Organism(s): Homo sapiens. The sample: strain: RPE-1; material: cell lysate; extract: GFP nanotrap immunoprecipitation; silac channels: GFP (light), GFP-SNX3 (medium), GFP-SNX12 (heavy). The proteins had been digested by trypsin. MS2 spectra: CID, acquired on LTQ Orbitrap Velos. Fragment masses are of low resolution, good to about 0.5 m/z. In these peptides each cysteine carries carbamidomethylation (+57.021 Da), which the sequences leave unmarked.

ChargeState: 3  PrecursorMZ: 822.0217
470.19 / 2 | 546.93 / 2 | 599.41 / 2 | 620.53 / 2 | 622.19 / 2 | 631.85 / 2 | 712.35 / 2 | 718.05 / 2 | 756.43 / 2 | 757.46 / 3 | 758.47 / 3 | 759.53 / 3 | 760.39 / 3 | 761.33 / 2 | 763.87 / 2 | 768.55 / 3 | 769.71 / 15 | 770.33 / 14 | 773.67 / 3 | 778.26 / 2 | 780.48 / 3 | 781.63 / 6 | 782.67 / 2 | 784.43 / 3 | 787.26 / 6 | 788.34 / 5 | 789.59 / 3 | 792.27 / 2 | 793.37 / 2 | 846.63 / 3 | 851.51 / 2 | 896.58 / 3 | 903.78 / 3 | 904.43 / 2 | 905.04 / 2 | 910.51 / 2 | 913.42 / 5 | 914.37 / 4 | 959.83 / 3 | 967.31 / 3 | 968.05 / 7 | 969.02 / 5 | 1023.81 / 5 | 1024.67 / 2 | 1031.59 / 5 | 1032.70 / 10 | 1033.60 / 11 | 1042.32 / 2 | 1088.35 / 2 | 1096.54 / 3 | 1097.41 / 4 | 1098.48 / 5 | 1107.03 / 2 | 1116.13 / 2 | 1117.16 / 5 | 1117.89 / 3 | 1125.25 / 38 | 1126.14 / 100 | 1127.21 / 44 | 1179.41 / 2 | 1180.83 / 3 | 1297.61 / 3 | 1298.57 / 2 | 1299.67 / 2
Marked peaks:
| m/z | ion |
|---|---|
| 470.19 | y4 |
| 599.41 | y5 |
| 913.42 | y8 |
| 1042.32 | y9 |
| 1297.61 | y12 |
| 846.63 | y15^2+ |
| 1032.70 | y18^2+ |
| 1126.14 | y20^2+ |
| 1298.57 | y12 isotope |
Proposed sequence: NVGEEEDEEK(+8.01)GPTEDAQEDAEK(+8.01)
Estimated confidence: 99%
Formula: C85[13C]12H150N22[15N]4O48 | Mass error: +2.1 ppm | Bonds covered: 8 of 21 | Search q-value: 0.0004 | Protein: Protein CLEC16A (CLEC16A, Q2KHT3) | Location: 395-416 | Precursor neutral mass: 2463.043 Da | Residues whose order the peaks leave open: N1-V2, G3-E4, E5-D7, E8-K10, G11-T13, D15-Q17, D19-K22